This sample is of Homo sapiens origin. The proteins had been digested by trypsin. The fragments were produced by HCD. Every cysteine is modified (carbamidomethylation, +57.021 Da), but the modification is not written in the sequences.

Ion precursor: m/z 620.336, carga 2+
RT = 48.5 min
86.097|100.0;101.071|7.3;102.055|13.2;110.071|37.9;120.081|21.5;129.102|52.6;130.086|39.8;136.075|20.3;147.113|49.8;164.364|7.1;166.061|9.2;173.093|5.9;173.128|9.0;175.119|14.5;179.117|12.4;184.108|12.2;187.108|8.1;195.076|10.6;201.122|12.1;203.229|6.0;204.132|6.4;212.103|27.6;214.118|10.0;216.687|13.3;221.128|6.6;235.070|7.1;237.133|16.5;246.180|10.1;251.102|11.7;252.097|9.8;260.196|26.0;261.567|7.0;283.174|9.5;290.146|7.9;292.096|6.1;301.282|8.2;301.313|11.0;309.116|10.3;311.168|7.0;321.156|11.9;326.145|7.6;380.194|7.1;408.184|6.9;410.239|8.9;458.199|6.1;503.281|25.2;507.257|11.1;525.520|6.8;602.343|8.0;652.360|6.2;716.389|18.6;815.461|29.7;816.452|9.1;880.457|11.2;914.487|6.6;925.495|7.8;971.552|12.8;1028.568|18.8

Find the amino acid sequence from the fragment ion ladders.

The precursor ion at m/z 620.336 carries charge 2+, so its neutral mass is 1238.657 Da.

Stepping through the y ions from the C-terminus, beginning from water plus a proton (19.018):
y1 147.113: +128.095 = K
y2 260.196: +113.083 = L/I
y? 503.281: +243.085 = possibly D + Q, or E + N, or G + W
y? 602.343: +99.062 = V
y? 716.389: +114.046 = N
y? 815.461: +99.072 = V
y? 971.552: +156.091 = possibly R, or G + V
y? 1028.568: +57.016 = G
How far from the last y ion to MH+? 211.10 = possibly N + P

b series, reading in from the N-terminus, initial value a proton (1.007):
b2 212.103: +211.096 = possibly N + P
b? 326.145: +114.042 = a mass that would fit N, or G + G

The complement of y 971.552 lies 57.02 from b 326.145: G
The complement of y 815.461 lies 99.07 from b 326.145: V

Sequence with mass gaps: <gap 211.096>GGVVNV<gap 243.085>LK. L is written for L/I.

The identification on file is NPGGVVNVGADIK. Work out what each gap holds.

Gap 211.096 -> NP (211.096)
Gap 243.085 -> GAD (243.086)
The peptide's calculated mass is 1238.662 Da.

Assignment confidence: almost certain
Explained peaks:
  147.11 y1
  260.20 y2
  503.28 y5
  602.34 y6
  716.39 y7
  815.46 y8
  971.55 y10
  1028.57 y11
  212.10 b2
  326.15 b4
  129.10 y1-H2O
  130.09 y1-NH3
  195.08 b2-NH3
  252.10 b3-NH3
  309.12 b4-NH3
  408.18 b5-NH3
  507.26 b6-NH3
  184.11 a2
  214.12 int(VN)
  311.17 int(PGGV)
  410.24 int(PGGVV)
  86.10 Imm-L/I